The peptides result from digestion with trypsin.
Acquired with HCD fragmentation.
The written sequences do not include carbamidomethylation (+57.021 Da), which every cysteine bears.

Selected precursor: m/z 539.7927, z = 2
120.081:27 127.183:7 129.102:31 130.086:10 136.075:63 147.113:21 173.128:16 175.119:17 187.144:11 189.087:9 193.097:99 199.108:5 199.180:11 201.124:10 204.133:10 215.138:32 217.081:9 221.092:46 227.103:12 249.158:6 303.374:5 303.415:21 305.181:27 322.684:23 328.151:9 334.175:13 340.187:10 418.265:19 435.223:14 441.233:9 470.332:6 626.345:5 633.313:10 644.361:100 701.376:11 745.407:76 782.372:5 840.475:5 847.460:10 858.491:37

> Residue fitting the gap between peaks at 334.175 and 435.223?
The peaks are 101.048 apart, matching threonine (T) with residue mass 101.048.

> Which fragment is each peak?
| m/z | ion |
|---|---|
| 644.36 | y6 |
| 193.10 | a2 |
| 745.41 | y7 |
| 136.08 | Y immonium |
| 221.09 | b2 |
| 858.49 | y8 |
| 215.14 | internal IT |
| 129.10 | y1-H2O |
| 305.18 | y3 |
| 322.68 | y6++ |
| 147.11 | y1 |
| 418.27 | y4 |
| 435.22 | b4 |
| 334.18 | b3 |
| 227.10 | internal PE |
| 187.14 | internal IT-CO |
| 204.13 | y2 |
| 340.19 | internal PEI |
| 130.09 | y1-NH3 |
| 441.23 | internal ITPE |
| 328.15 | internal TPE |
| 626.35 | y6-H2O |
| 840.48 | y8-H2O |
| 199.11 | internal TP |

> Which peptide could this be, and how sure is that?
GYITPEITGK
Match probability: 99%

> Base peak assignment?
m/z 644.361 corresponds to y6, i.e. the last 6 residues (PEITGK), charge 1+.

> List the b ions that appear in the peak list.
b2, b3 and b4.

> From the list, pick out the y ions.
y1, y2, y3, y4, y6, y7 and y8.

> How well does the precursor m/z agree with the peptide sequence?
Expected m/z 539.7926; deviation +0.2 ppm.